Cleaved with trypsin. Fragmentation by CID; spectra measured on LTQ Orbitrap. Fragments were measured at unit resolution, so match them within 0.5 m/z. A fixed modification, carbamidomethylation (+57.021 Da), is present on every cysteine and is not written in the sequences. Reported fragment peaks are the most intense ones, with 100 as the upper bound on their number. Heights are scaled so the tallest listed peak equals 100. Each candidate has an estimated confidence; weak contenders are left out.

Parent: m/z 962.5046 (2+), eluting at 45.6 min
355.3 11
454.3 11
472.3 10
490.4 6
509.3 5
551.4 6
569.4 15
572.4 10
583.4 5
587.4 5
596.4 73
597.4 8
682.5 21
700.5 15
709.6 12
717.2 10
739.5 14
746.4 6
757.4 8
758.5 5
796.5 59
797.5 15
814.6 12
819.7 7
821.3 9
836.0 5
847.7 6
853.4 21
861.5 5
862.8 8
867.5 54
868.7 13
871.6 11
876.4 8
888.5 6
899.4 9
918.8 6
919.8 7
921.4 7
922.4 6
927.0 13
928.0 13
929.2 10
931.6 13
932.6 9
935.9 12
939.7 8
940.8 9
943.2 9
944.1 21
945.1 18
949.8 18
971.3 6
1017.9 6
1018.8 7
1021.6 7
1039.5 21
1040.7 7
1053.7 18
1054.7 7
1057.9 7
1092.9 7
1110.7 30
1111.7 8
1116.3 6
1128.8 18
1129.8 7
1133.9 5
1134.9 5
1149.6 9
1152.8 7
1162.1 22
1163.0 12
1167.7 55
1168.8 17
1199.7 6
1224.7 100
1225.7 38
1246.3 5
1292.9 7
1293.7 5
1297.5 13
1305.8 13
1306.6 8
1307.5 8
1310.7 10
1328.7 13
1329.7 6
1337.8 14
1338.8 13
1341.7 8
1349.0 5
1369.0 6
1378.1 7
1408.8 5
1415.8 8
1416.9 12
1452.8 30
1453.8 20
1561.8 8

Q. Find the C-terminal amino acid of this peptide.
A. That is lysine (K).

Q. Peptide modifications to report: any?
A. None.

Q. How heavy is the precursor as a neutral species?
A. Neutral mass: 1922.995 Da; formula: (m/z − 1.00728) × 2.

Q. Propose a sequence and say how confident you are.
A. SLTAVDIGGGSVASISYQAK
How sure: 0.99
Alternative assignments: none found

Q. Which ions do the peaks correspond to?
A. 509.3: y4, 596.4: y5, 709.6: y6, 796.5: y7, 867.5: y8, 1053.7: y10, 1110.7: y11, 1167.7: y12, 1224.7: y13, 1337.8: y14, 1452.8: y15, 472.3: b5, 587.4: b6, 700.5: b7, 757.4: b8, 814.6: b9, 871.6: b10, 1128.8: b13, 1328.7: b15, 1415.8: b16, 1149.6: y12-H2O, 355.3: b4-H2O, 454.3: b5-H2O, 569.4: b6-H2O, 682.5: b7-H2O, 739.5: b8-H2O, 1039.5: b12-H2O, 1310.7: b15-H2O, 853.4: b10-H2O or y18-H2O++, 597.4: y5 13C, 758.5: b8 13C, 797.5: y7 13C, 868.7: y8 13C, 1054.7: y10 13C, 1129.8: b13 13C, 1168.8: y12 13C, 1225.7: y13 13C, 1329.7: b15 13C, 1338.8: y14 13C, 1453.8: y15 13C